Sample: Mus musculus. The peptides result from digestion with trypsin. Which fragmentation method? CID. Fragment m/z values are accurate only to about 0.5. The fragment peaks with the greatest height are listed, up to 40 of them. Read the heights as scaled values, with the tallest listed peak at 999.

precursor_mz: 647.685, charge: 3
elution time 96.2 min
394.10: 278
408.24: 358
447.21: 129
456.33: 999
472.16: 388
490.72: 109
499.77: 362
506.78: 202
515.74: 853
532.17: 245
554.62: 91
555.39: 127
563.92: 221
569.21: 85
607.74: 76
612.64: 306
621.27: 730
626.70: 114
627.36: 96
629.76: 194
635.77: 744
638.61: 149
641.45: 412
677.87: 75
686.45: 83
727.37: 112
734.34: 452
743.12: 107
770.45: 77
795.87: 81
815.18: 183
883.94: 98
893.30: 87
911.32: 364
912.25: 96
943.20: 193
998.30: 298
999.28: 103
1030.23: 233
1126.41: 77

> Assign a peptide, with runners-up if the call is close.
1. [+229.1629]-TSNPWQSPSGTLPALR, 0.99

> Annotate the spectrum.
569.21 = y5; 727.37 = y7; 911.32 = y9; 998.30 = y10; 499.77 = y10^2+; 1126.41 = y11; 532.17 = b3; 815.18 = b5; 943.20 = b6; 472.16 = b6^2+; 1030.23 = b7; 515.74 = b7^2+; 607.74 = b9^2+; 743.12 = b12^2+; 883.94 = b15^2+; 447.21 = y9-18^2+; 490.72 = y10-18^2+; 627.36 = b10-18^2+; 677.87 = b11-18^2+; 734.34 = b12-18^2+; 456.33 = y9^2+ or y4; 563.92 = y11^2+ or b8^2+; 641.45 = precursor-18^3+; 912.25 = y9 iso1; 999.28 = y10 iso1

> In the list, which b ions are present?
b3, b5, b6, b7, b9, b12 and b15.